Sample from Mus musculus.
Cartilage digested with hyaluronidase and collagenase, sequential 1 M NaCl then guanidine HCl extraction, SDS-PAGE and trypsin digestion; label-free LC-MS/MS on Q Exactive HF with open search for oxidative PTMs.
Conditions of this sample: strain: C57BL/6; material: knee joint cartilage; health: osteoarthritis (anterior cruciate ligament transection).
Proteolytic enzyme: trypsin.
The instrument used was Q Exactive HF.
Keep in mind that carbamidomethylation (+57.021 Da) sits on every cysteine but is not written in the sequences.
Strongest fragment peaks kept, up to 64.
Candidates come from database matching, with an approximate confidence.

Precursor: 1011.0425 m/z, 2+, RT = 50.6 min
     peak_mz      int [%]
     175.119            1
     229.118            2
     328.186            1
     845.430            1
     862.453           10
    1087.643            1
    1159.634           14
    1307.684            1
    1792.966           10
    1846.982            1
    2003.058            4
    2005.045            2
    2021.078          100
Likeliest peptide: unidentified